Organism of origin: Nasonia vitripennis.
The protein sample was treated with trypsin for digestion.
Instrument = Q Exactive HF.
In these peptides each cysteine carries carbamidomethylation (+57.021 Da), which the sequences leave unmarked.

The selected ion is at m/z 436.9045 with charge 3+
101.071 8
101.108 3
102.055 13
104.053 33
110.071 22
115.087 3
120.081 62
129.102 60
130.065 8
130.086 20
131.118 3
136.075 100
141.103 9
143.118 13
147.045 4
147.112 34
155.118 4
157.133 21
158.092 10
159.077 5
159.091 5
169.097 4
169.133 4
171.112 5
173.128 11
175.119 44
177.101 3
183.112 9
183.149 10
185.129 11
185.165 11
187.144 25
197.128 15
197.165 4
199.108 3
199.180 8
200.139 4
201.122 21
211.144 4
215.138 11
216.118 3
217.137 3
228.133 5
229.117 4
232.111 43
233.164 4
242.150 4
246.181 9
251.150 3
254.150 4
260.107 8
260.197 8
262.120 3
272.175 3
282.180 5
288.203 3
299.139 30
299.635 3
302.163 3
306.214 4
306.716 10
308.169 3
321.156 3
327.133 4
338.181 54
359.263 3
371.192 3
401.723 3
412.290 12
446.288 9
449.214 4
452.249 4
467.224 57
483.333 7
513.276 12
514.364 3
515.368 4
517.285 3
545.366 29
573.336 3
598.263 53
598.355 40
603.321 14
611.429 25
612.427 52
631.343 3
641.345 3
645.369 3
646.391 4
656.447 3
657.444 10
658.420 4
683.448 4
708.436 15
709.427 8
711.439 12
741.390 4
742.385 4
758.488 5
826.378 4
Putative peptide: KVAIADLMEYR
Est. probability: 99%
Alternative assignments: n/a
Chemical formula: C58H97N15O17S
Precursor error: +0.7 ppm
Matched intensity: 37%
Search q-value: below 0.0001
Observed mass: 1307.692 Da
Order taken from the database: K1-I4
Fragment annotation: 101.108 is a1+, 102.055 is immonium E, 104.053 is immonium M, 136.075 is immonium Y, 141.103 is b3-H2O++, 158.092 is y1-NH3+, 175.119 is y1+, 211.144 is b2-NH3+, 233.164 is b5-H2O++, 282.180 is b3-NH3+, 299.635 is y4++, 321.156 is y2-NH3+, 338.181 is y2+, 371.192 is int AIAD, 412.290 is b4+, 449.214 is y7++, 467.224 is y3+, 483.333 is b5+, 598.263 is y4+, 598.355 is b6+, 683.448 is a7+, 711.439 is b7+, 826.378 is y6+